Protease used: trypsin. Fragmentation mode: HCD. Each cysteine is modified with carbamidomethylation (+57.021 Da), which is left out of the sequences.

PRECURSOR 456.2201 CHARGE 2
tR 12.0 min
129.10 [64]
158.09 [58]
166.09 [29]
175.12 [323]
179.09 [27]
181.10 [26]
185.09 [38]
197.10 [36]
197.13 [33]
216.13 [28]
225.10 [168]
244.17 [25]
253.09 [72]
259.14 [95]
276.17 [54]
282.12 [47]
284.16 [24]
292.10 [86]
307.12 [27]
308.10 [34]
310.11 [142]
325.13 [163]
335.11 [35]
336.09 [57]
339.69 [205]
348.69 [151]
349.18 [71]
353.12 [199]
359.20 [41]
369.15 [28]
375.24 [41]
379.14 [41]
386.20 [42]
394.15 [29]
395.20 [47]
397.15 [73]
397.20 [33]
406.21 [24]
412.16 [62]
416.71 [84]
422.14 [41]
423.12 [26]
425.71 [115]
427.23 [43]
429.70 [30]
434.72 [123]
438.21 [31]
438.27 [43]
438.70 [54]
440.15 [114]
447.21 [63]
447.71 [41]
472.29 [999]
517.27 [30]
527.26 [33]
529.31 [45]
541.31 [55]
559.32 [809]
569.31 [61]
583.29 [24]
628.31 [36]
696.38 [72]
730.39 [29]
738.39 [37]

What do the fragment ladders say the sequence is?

A precursor at m/z 456.2201 with charge 2+ means a neutral mass of 910.426 Da.

With water plus a proton (19.018) as the starting point, the y ladder from the C-terminus reads:
y1 175.12: +156.10 = R
y2 276.17: +101.05 = T
y3 375.24: +99.07 = V
y4 472.29: +97.05 = P
y5 559.32: +87.03 = S
y6 696.38: +137.06 = H
Remainder from the last y ion to MH+: 215.05 = a gap, left open

Reading from the N-terminal end, the b series starts at a proton (1.007):
b? 353.12: +352.11 = a gap, left open
b? 440.15: +87.03 = S

Partial sequence: [215.05]HSPVTR.

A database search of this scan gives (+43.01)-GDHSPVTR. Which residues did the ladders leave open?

215.05: (+43.01)-GD, 215.054 by calculation
Calculated mass 910.426 Da; observed 910.426 Da.

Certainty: 99%
Fragment assignments: 158.09 is y1-NH3+, 175.12 is y1+, 185.09 is internal SP, 197.10 is internal HS-CO, 197.13 is internal PV, 225.10 is internal HS, 253.09 is internal DH, 259.14 is y2-NH3+, 276.17 is y2+, 284.16 is internal SPV, 325.13 is a3+, 335.11 is b3-H2O+, 339.69 is y6-H2O++, 348.69 is y6++, 353.12 is b3+, 375.24 is y3+, 397.20 is y7-H2O++, 406.21 is y7++, 412.16 is a4+, 422.14 is b4-H2O+, 440.15 is b4+, 447.21 is p-H2O++, 447.71 is p-NH3++, 472.29 is y4+, 541.31 is y5-H2O+, 559.32 is y5+, 696.38 is y6+